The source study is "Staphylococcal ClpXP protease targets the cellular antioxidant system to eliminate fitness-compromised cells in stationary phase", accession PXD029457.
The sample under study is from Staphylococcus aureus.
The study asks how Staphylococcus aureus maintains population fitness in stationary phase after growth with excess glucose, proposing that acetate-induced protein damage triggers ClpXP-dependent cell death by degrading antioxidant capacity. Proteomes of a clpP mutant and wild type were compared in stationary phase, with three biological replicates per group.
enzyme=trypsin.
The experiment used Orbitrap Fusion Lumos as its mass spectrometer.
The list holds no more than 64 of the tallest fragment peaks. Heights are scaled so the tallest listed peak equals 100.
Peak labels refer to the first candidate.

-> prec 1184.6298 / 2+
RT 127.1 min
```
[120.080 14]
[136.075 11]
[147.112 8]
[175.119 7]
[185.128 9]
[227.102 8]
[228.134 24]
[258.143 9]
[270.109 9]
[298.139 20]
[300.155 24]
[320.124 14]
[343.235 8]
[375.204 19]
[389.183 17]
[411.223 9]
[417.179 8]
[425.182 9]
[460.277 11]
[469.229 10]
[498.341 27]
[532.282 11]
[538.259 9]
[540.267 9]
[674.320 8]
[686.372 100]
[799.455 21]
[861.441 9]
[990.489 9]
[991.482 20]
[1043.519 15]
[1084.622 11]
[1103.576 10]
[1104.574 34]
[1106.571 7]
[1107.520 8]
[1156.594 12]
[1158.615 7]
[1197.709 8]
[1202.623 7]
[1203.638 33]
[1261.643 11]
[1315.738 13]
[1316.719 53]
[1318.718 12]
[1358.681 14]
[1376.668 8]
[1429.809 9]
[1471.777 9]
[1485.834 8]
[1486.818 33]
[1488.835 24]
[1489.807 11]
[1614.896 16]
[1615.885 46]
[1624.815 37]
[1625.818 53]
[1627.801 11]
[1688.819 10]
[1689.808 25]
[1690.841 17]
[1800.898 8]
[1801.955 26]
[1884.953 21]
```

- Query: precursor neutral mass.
  2367.245 Da, found by subtracting 1.00728 from the m/z and multiplying the difference by 2.

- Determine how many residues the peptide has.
  The peptide is 20 residues long.

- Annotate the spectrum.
  120.080 [imm F], 136.075 [imm Y], 147.112 [y1], 228.134 [b2], 258.143 [y2-H2O], 298.139 [internal PEA], 375.204 [b3], 411.223 [internal IPEA], 425.182 [internal NFY], 460.277 [y4], 540.267 [internal PEAIE], 686.372 [y6], 799.455 [y7], 1084.622 [y10], 1197.709 [y11], 1488.835 [y13]

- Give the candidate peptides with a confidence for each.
  INFYLDNQYLTAIIPEAIEK (99%)

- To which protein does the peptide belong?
  Arginine--tRNA ligase (argS, Q932F6), residues 89 to 108.